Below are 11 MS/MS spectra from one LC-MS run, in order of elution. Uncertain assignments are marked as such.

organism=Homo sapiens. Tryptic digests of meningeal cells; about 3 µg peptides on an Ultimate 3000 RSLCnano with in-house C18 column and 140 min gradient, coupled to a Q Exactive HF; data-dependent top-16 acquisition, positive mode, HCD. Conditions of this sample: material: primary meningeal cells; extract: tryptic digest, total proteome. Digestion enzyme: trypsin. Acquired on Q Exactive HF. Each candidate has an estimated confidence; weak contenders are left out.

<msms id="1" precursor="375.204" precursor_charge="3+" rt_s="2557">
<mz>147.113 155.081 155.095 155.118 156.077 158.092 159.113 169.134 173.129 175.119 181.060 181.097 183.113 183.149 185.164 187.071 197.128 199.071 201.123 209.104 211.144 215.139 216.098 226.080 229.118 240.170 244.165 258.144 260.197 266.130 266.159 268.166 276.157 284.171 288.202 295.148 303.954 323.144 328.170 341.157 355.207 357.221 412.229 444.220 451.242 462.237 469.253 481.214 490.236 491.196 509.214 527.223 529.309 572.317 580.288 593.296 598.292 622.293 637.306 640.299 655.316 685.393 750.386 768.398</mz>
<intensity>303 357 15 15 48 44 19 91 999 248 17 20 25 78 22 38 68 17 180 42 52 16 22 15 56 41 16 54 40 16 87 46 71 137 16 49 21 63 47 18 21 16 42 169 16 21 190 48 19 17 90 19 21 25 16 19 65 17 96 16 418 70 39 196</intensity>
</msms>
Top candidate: not identified

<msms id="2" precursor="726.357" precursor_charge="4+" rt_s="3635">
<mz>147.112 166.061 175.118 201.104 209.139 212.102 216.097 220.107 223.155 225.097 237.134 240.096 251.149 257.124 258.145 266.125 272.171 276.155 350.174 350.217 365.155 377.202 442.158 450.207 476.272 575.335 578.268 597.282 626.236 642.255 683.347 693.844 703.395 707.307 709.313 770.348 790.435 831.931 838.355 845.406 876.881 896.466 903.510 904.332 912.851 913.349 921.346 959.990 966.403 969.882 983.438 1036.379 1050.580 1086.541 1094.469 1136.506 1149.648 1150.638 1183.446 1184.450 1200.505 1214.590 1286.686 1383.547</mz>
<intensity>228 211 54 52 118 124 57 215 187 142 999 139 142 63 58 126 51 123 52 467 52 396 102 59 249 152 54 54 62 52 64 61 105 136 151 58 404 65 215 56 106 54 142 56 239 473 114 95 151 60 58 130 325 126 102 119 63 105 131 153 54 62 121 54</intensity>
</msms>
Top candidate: not identified

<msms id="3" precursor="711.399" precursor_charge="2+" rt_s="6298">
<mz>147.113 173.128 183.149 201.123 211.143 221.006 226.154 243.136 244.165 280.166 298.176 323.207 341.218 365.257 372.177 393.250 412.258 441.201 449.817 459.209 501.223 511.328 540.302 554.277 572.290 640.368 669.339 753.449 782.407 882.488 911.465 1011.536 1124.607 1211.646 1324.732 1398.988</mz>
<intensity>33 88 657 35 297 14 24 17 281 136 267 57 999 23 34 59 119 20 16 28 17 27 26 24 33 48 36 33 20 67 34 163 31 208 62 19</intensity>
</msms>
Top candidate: no reliable match

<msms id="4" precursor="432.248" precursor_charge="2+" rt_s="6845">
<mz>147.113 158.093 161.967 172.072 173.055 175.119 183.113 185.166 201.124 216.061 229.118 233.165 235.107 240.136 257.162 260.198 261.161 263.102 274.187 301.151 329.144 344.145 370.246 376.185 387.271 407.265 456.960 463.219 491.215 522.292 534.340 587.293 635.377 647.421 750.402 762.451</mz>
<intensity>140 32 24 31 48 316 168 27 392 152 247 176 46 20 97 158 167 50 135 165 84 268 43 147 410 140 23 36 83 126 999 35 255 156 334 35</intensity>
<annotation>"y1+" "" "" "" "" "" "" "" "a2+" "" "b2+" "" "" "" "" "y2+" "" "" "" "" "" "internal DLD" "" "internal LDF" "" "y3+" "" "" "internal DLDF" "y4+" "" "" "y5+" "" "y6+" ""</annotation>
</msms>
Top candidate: LDLDFLK
ID confidence: 80%
Not ruled out: LDDLFLK [15%]

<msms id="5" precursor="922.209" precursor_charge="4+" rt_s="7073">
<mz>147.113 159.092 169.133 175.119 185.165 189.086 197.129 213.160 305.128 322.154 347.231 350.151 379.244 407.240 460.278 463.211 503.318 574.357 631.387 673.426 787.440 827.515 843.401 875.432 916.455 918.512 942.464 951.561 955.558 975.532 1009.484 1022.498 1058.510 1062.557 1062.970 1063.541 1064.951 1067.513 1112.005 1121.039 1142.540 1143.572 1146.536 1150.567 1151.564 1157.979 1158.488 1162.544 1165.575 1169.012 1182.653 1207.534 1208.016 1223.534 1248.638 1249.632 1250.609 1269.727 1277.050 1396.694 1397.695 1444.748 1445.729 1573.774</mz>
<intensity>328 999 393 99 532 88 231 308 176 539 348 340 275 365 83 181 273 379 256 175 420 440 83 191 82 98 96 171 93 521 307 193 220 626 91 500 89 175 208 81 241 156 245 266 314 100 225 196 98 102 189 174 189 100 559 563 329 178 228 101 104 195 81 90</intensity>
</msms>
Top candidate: unassigned

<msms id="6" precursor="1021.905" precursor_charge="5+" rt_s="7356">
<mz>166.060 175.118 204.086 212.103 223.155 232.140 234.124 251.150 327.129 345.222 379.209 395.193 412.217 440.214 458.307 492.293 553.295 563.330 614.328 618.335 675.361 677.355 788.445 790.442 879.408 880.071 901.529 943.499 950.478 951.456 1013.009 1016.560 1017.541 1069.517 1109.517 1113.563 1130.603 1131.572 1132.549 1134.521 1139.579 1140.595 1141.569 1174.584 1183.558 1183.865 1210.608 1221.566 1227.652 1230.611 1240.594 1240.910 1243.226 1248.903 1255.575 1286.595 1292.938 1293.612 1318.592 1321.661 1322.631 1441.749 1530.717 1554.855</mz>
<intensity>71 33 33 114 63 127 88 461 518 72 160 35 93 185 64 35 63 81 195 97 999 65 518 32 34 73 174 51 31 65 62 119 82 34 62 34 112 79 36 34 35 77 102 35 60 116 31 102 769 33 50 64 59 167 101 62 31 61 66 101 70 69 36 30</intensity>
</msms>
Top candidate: no peptide assigned

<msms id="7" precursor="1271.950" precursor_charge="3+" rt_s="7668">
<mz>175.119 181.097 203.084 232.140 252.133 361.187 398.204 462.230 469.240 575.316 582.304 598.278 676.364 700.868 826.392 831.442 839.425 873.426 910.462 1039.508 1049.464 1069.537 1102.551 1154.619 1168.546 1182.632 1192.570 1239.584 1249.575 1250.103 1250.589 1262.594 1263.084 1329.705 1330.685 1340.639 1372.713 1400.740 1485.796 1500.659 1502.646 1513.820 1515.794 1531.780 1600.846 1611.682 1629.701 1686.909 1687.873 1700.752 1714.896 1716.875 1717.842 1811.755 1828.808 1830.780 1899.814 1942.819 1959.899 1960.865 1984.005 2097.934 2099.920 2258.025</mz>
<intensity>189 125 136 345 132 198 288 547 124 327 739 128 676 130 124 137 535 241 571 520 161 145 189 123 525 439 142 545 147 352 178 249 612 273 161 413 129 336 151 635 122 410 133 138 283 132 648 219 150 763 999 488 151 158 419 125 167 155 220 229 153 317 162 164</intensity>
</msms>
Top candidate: unassigned

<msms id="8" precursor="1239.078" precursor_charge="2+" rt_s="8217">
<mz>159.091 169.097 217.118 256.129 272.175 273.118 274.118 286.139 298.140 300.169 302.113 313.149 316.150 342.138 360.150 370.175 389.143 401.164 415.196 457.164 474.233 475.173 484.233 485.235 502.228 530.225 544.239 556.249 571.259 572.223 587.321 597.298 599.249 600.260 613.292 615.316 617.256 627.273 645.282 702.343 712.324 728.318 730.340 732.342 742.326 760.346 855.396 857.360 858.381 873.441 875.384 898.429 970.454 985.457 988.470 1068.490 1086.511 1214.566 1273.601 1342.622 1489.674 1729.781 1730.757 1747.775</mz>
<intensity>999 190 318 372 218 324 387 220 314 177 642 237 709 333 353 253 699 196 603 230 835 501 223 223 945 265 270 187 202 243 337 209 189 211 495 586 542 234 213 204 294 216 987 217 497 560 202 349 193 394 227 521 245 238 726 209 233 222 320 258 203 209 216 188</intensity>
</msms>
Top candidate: unidentified

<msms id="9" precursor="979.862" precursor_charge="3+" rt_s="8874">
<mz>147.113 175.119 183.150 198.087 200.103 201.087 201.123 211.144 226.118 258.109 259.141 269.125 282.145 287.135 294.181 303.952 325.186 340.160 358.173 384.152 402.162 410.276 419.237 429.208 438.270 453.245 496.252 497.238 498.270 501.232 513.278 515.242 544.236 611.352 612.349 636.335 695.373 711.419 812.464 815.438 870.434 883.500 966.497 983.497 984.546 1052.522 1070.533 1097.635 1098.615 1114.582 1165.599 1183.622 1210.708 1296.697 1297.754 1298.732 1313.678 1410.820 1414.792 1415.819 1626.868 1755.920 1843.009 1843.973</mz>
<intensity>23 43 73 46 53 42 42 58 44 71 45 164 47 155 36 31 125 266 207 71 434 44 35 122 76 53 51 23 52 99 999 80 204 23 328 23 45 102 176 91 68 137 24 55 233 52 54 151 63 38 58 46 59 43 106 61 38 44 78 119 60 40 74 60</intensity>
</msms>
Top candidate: no reliable match

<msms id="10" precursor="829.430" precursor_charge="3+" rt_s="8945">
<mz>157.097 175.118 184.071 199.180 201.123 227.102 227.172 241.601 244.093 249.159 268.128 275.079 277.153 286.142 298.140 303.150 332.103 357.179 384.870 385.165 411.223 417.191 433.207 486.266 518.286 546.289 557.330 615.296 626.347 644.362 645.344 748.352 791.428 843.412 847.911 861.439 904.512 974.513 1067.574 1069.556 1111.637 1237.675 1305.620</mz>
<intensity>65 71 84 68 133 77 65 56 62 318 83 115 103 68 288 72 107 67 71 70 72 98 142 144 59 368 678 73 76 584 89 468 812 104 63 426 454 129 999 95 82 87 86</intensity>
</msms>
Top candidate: unknown

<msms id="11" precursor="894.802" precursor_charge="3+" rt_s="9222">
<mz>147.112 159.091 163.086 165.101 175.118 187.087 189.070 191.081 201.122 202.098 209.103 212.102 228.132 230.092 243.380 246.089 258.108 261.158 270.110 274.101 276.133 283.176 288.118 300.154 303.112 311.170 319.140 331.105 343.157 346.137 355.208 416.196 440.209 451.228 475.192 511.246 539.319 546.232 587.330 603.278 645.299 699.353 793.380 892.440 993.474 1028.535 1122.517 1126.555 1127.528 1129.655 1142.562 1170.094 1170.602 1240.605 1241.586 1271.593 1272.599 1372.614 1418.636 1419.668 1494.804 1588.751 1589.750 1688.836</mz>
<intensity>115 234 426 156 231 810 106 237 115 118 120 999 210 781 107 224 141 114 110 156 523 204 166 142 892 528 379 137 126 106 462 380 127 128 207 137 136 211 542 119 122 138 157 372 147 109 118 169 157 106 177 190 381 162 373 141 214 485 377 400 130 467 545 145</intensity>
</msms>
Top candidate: unassigned